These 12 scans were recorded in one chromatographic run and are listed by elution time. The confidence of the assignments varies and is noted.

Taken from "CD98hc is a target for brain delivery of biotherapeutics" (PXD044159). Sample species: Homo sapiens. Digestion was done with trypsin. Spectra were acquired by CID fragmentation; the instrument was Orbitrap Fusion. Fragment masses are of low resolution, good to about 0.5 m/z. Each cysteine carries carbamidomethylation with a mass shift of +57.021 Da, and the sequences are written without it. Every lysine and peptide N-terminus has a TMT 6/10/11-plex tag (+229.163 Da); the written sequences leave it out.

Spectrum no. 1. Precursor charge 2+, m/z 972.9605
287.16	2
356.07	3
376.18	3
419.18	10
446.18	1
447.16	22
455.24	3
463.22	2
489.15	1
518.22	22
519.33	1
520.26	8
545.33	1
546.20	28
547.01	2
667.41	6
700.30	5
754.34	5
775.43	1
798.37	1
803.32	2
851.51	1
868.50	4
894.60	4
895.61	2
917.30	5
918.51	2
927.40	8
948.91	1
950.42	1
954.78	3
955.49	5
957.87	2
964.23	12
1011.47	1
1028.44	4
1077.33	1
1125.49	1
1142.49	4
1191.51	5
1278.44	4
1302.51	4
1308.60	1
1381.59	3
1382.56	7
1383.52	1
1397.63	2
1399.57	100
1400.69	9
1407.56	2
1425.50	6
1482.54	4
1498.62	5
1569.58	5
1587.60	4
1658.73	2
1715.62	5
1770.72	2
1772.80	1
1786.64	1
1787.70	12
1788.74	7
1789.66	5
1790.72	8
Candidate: GCVPCNCNSFGSK
Probability: 99%
Annotation:
m/z 287.16: b1
m/z 376.18: y1
m/z 419.18: a2
m/z 447.16: b2
m/z 463.22: y2
m/z 518.22: a3
m/z 520.26: y3
m/z 546.20: b3
m/z 547.01: b3 13C
m/z 667.41: y4
m/z 700.30: y10^2+
m/z 754.34: y5
m/z 803.32: b5
m/z 868.50: y6
m/z 917.30: b6
m/z 964.23: prec-18^2+
m/z 1028.44: y7
m/z 1142.49: y8
m/z 1191.51: b8
m/z 1278.44: b9
m/z 1302.51: y9
m/z 1381.59: y10-18
m/z 1382.56: y10-17
m/z 1383.52: y10-17 13C
m/z 1399.57: y10
m/z 1400.69: y10 13C
m/z 1407.56: b10-18
m/z 1425.50: b10
m/z 1482.54: b11
m/z 1498.62: y11
m/z 1569.58: b12

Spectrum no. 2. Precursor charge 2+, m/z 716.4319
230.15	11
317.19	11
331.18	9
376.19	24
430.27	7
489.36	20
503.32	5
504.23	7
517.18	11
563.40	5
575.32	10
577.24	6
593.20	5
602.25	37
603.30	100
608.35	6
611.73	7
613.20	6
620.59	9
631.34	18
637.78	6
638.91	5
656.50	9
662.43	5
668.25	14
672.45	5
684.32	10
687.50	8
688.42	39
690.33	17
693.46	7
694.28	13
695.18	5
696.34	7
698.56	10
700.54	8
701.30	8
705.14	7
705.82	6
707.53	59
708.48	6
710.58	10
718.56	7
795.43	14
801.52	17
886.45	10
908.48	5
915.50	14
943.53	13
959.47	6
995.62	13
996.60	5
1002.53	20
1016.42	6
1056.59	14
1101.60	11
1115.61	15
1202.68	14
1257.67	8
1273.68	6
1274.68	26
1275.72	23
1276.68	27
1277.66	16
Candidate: SLSNSPQLK
Probability: 99%
Annotation:
m/z 317.19: b1
m/z 376.19: y1
m/z 430.27: b2
m/z 489.36: y2
m/z 517.18: b3
m/z 603.30: a4
m/z 613.20: b4-18
m/z 631.34: b4
m/z 690.33: a5
m/z 696.34: y4-18
m/z 707.53: prec-18^2+
m/z 718.56: b5
m/z 801.52: y5
m/z 915.50: y6
m/z 943.53: b7
m/z 1002.53: y7
m/z 1056.59: b8
m/z 1115.61: y8

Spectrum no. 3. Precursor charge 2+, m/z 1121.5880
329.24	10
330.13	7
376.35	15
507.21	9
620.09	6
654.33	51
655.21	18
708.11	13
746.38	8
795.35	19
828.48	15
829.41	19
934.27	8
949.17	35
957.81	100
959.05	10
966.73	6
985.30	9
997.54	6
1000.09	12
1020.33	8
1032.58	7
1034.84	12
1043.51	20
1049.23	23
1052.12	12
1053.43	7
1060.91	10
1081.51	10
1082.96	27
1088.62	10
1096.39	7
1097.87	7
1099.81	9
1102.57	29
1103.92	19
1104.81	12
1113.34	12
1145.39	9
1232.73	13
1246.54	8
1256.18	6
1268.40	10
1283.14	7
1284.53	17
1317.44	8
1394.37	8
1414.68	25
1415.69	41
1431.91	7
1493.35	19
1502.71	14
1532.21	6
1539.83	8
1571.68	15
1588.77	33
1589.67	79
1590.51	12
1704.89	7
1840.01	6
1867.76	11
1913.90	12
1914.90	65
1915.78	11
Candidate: VPLDSSPATCHNNIMK
Probability: 99%
Annotation:
m/z 329.24: b1
m/z 376.35: y1
m/z 507.21: y2
m/z 654.33: b4
m/z 655.21: b4 13C
m/z 708.11: y10^2+
m/z 795.35: y12^2+
m/z 828.48: b6
m/z 957.81: y15^2+
m/z 1113.34: prec-17^2+
m/z 1246.54: y8
m/z 1414.68: y10
m/z 1571.68: y12-17
m/z 1588.77: y12
m/z 1913.90: y15

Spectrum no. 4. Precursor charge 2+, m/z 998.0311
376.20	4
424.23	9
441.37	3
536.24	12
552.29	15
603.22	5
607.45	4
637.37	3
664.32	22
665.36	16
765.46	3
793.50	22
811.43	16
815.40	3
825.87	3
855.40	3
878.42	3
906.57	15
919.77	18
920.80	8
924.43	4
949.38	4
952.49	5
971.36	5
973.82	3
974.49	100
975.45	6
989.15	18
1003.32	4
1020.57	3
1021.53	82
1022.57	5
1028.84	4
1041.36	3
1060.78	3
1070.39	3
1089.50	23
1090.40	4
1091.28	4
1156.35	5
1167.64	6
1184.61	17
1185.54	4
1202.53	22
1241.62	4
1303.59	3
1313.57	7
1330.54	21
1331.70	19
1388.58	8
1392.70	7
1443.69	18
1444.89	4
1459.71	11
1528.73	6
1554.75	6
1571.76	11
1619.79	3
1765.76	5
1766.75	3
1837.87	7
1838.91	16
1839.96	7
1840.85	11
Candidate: GHQLQLDYFGACK
Probability: 99%
Annotation:
m/z 376.20: y1
m/z 424.23: b2
m/z 536.24: y2
m/z 552.29: b3
m/z 607.45: y3
m/z 637.37: a4
m/z 664.32: y4
m/z 665.36: b4
m/z 765.46: a5
m/z 793.50: b5
m/z 811.43: y5
m/z 878.42: a6
m/z 906.57: b6
m/z 974.49: y6
m/z 975.45: y6 13C
m/z 989.15: prec-18^2+
m/z 1021.53: b7
m/z 1022.57: b7 13C
m/z 1089.50: y7
m/z 1090.40: y7 13C
m/z 1167.64: b8-17
m/z 1184.61: b8
m/z 1202.53: y8
m/z 1303.59: a9
m/z 1330.54: y9
m/z 1331.70: b9
m/z 1388.58: b10
m/z 1443.69: y10
m/z 1459.71: b11
m/z 1554.75: y11-17
m/z 1571.76: y11
m/z 1619.79: b12

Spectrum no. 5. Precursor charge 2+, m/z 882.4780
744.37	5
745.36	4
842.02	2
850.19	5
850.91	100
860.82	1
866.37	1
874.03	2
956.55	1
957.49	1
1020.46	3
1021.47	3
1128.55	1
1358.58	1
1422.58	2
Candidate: ISAGADQALATLTM[Oxidation]R
Probability: 60%
Annotation:
m/z 744.37: b6
m/z 1020.46: y9

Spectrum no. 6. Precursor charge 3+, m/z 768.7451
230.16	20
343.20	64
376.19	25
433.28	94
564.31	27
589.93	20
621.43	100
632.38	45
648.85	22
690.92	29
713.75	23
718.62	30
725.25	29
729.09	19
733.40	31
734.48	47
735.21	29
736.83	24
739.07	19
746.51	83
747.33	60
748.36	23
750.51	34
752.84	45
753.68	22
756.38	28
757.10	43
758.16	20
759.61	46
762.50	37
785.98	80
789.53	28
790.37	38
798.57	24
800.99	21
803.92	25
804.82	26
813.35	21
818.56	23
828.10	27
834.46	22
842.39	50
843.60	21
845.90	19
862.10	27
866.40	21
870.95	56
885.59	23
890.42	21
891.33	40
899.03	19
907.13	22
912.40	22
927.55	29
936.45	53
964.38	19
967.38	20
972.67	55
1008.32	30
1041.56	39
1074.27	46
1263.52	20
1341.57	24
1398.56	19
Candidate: IPGISSTGVGDGGNELGMGK
Probability: 90%
Annotation:
m/z 343.20: b1
m/z 376.19: y1
m/z 433.28: y2
m/z 564.31: y3
m/z 621.43: y4
m/z 632.38: y11^2+
m/z 734.48: y5
m/z 785.98: b15^2+
m/z 804.82: y15^2+
m/z 842.39: b16^2+
m/z 862.10: b17-18^2+
m/z 870.95: b17^2+
m/z 885.59: b7
m/z 927.55: b18-18^2+
m/z 936.45: b18^2+
m/z 1041.56: b9
m/z 1263.52: y11

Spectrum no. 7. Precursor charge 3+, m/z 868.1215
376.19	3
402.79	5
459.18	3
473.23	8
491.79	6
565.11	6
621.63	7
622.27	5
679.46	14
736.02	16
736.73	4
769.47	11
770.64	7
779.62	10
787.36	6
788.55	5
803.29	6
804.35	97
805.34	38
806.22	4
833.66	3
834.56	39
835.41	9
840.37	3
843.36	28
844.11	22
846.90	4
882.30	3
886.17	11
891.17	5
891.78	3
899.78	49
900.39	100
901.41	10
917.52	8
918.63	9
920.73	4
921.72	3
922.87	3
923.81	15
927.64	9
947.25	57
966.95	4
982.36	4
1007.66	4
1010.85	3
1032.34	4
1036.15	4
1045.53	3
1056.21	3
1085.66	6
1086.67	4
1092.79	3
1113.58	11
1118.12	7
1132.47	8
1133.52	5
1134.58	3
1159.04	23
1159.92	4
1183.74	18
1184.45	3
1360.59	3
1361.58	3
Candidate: VMAEANHFIDLSQIPCNGK
Probability: 99%
Annotation:
m/z 376.19: y1
m/z 402.79: y5^2+
m/z 491.79: b7^2+
m/z 679.46: b10^2+
m/z 736.02: b11^2+
m/z 779.62: b12^2+
m/z 787.36: y5-17
m/z 804.35: y5
m/z 805.34: y5 13C
m/z 834.56: b13-18^2+
m/z 843.36: b13^2+
m/z 900.39: b14^2+
m/z 917.52: y6
m/z 927.64: y14-18^2+
m/z 982.36: b7
m/z 1045.53: y7
m/z 1085.66: b17^2+
m/z 1132.47: y8
m/z 1133.52: y8 13C
m/z 1360.59: y10
m/z 1361.58: y10 13C

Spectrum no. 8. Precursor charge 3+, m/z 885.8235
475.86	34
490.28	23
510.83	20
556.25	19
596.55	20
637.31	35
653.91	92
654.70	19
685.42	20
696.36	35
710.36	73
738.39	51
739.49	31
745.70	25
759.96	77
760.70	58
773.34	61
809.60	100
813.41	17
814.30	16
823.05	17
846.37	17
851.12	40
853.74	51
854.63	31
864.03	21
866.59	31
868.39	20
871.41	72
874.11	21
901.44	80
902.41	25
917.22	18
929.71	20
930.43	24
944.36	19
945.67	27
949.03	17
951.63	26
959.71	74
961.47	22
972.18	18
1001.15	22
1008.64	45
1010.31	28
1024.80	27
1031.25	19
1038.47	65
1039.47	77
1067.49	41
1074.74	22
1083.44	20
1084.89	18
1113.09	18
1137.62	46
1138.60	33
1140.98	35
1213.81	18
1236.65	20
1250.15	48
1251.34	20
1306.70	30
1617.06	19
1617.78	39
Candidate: NLVEQHIQDIVVHYTFNK
Probability: 99%
Annotation:
m/z 475.86: b6^2+
m/z 490.28: y2
m/z 556.25: b3
m/z 596.55: b8^2+
m/z 637.31: y3
m/z 653.91: b9^2+
m/z 685.42: b4
m/z 710.36: b10^2+
m/z 738.39: y4
m/z 739.49: y4 13C
m/z 759.96: b11^2+
m/z 760.70: b17^3+
m/z 809.60: b12^2+
m/z 813.41: b5
m/z 853.74: y12^2+
m/z 901.44: y5
m/z 902.41: y5 13C
m/z 959.71: b14^2+
m/z 1001.15: b15-18^2+
m/z 1010.31: b15^2+
m/z 1038.47: y6
m/z 1074.74: b16-18^2+
m/z 1083.44: b16^2+
m/z 1137.62: y7
m/z 1138.60: y7 13C
m/z 1140.98: b17^2+
m/z 1236.65: y8
m/z 1306.70: b9
m/z 1617.78: b12

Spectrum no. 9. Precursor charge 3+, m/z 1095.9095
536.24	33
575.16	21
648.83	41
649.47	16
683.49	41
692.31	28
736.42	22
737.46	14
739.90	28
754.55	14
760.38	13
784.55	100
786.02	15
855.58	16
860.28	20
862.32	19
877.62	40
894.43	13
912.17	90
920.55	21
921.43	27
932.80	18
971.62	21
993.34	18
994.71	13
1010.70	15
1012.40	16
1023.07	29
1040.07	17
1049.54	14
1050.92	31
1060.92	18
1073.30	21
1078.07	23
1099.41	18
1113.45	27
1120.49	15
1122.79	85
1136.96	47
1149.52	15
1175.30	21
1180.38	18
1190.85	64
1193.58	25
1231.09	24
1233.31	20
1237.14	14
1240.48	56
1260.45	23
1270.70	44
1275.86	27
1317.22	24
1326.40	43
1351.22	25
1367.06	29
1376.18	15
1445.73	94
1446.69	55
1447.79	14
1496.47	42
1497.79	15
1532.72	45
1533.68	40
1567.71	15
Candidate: LQGHQDQIFSLAWSPDGQQLATVCK
Probability: 99%
Annotation:
m/z 536.24: y2
m/z 648.83: b9^2+
m/z 692.31: b10^2+
m/z 736.42: y4
m/z 784.55: b12^2+
m/z 860.28: y13^2+
m/z 877.62: b13^2+
m/z 912.17: b14-18^2+
m/z 920.55: y6
m/z 921.43: b14^2+
m/z 1149.52: b8
m/z 1231.09: b20-18^2+
m/z 1240.48: b20^2+
m/z 1275.86: b21^2+
m/z 1317.22: b22-18^2+
m/z 1326.40: b22^2+
m/z 1376.18: b23^2+
m/z 1445.73: y11
m/z 1446.69: y11 13C
m/z 1532.72: y12
m/z 1533.68: y12 13C
m/z 1567.71: b12

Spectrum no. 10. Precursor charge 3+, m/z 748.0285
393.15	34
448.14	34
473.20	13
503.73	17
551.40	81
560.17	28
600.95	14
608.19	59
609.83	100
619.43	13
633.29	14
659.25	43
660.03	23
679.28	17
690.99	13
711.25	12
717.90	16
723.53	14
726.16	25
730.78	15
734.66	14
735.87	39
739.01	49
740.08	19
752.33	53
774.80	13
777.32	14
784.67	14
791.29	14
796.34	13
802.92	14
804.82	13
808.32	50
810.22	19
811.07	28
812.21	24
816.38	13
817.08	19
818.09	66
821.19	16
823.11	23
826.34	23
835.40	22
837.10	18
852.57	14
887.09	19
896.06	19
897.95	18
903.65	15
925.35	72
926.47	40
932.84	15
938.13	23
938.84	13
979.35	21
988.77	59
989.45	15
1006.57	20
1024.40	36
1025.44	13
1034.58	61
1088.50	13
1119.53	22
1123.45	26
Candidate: YPGCTPTIVVDAMCCLR
Probability: 99%
Annotation:
m/z 393.15: b1
m/z 448.14: y3
m/z 551.40: b8-18^2+
m/z 560.17: b8^2+
m/z 600.95: b9-18^2+
m/z 608.19: y4
m/z 609.83: b9^2+
m/z 659.25: b10^2+
m/z 679.28: a4
m/z 717.90: y12^2+
m/z 752.33: b12^2+
m/z 808.32: b5
m/z 810.22: y6
m/z 818.09: b13^2+
m/z 897.95: b14^2+
m/z 925.35: y7
m/z 926.47: y7 13C
m/z 1024.40: y8
m/z 1025.44: y8 13C
m/z 1034.58: b16^2+
m/z 1119.53: b8
m/z 1123.45: y9

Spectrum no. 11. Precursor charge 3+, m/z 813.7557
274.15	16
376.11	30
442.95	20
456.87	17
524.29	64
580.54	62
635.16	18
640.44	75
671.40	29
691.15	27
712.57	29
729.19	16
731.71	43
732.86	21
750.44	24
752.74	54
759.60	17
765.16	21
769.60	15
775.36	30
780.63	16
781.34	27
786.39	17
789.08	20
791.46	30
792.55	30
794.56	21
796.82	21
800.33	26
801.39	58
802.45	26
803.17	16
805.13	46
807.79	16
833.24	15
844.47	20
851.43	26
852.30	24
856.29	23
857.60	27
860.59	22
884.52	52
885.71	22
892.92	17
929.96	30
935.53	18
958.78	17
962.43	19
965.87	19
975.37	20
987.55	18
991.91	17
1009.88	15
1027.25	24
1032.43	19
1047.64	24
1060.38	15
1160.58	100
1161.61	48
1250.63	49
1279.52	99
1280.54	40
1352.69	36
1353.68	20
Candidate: TNLIVNYLPQNMTQEEFR
Probability: 90%
Annotation:
m/z 442.95: b6^2+
m/z 524.29: b7^2+
m/z 640.44: y10^2+
m/z 671.40: b4
m/z 750.44: b11^2+
m/z 807.79: prec-18^3+
m/z 857.60: b13-18^2+
m/z 884.52: b6
m/z 885.71: b6 13C
m/z 1047.64: b7
m/z 1160.58: b8
m/z 1161.61: b8 13C
m/z 1279.52: y10
m/z 1280.54: y10 13C

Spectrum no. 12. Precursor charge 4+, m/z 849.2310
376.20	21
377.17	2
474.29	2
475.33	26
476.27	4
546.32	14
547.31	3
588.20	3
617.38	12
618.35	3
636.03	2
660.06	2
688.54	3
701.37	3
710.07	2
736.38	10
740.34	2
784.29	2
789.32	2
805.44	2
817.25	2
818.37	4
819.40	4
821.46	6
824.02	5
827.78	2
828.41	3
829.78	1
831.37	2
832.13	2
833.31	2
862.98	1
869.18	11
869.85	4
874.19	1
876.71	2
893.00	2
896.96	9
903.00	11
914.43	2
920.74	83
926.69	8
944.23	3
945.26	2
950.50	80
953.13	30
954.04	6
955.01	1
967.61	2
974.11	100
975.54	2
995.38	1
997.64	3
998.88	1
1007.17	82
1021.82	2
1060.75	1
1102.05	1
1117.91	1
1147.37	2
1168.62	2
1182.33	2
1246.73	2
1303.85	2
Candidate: SLQENIAYGLTQKPTMEEITAAAVK
Probability: 90%
Annotation:
m/z 376.20: y1
m/z 377.17: y1 13C
m/z 475.33: y2
m/z 476.27: y2 13C
m/z 546.32: y3
m/z 547.31: y3 13C
m/z 617.38: y4
m/z 618.35: y4 13C
m/z 688.54: y5
m/z 736.38: y12-18^2+
m/z 789.32: y6
m/z 914.43: b6
m/z 953.13: b13^2+
m/z 1182.33: b17^2+